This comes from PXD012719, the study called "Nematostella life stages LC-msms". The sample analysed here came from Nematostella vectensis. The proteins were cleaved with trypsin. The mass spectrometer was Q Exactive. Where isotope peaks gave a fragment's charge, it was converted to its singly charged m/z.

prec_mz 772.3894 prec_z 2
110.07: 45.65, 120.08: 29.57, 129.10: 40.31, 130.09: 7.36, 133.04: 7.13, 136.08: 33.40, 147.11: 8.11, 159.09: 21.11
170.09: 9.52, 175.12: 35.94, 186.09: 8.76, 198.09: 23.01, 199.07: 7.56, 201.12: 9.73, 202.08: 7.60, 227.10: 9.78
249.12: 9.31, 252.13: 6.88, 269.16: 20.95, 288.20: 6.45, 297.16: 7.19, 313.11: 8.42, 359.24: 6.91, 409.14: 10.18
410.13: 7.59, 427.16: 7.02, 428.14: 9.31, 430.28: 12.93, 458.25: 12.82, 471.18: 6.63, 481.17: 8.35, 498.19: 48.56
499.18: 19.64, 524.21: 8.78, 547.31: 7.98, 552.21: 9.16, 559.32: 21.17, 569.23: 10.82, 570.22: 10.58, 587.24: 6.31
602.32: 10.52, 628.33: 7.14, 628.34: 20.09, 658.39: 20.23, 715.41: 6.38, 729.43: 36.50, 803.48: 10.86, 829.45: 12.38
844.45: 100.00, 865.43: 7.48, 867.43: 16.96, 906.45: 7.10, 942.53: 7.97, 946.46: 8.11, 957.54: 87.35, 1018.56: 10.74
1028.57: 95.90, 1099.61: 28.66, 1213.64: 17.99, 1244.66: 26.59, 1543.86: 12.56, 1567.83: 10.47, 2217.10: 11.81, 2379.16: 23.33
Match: EGGSNAAIDAVEAAIR (secure, 99%)
Theoretical neutral mass: 1542.7638 Da | Explained intensity: 51% | Bonds covered: 12 of 15 | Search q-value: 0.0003 | Taxon: Nematostella vectensis | Order not shown by the fragments: E1-S4
Ions assigned:
175.12  y1+ +R
288.20  y2+ +I
359.24  y3+ +A
430.28  y4+ +A
559.32  y5+ +E
658.39  y6+ +V
729.43  y7+ +A
844.45  y8+ +D
957.54  y9+ +I
1028.57  y10+ +A
1099.61  y11+ +A
1213.64  y12+ +N
587.24  b7+
313.11  b4-H2O+
427.16  b5-H2O+
428.14  b5-NH3+
498.19  b6-H2O+
499.18  b6-NH3+
569.23  b7-H2O+
570.22  b7-NH3+
186.09  internal NA
202.08  internal SN